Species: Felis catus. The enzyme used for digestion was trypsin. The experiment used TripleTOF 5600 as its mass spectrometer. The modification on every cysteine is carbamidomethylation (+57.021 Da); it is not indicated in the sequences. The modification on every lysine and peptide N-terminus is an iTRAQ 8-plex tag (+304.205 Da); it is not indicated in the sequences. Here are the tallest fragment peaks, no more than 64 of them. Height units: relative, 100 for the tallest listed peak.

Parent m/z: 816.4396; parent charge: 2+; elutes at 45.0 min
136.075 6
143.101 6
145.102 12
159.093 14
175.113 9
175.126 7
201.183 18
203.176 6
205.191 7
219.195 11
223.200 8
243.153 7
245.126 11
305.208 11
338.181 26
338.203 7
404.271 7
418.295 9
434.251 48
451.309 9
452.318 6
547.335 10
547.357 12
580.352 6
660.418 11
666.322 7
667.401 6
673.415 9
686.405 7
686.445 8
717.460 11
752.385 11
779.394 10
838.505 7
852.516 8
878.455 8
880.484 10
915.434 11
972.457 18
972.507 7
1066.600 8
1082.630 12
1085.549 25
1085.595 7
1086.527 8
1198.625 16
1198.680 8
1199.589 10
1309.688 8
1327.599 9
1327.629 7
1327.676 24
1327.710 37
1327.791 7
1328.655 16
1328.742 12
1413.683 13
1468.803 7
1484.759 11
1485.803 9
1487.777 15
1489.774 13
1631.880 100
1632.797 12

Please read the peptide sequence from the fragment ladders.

Precursor m/z = 816.4396, charge = 2+, neutral mass = 1630.865 Da.

y series, C-terminal end first, starting from the mass of water plus a proton (19.018):
y2 338.181: +319.163 = a mass that would fit R + Y
y? 752.385: +414.204 = a gap (residues unknown)
y? 915.434: +163.049 = Y
y? 972.457: +57.023 = G
y? 1085.549: +113.092 = L/I
y? 1198.625: +113.076 = L/I
Last y ion to MH+: 433.25 = E with the terminal +304.21

b ladder as read from the N-terminus, with a proton (1.007) as the base:
b1 434.251: +433.244 = E with the terminal +304.21
b2 547.335: +113.084 = L/I
b3 660.418: +113.083 = L/I
b? 1066.600: +406.182 = a gap (residues unknown)

The complement of y 752.385 lies 186.11 from b 1066.600: W
The complement of y 338.181 lies 228.10 from b 1066.600: a mass that would fit D + L/I, or E + V, or M + P, or N + N

So far the sequence reads ELLGYW<228.10><319.163>, with masses in place of the unread parts. Any L could be I.

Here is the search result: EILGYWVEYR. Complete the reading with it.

- VE: calculated 228.111, observed 228.10
- YR: calculated 319.164, observed 319.163
Total: 1630.866 Da calculated, 1630.865 Da from the precursor.

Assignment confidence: 99%
Peak annotations: immonium Y 136.075, immonium W 159.093, y(2) 338.181, b(1) 434.251, b(2) 547.335, b(3) 660.418, y(5) 752.385, y(6) 915.434, y(7) 972.457, b(6) 1066.600, y(8) 1085.549, y(9) 1198.625, parent 1631.880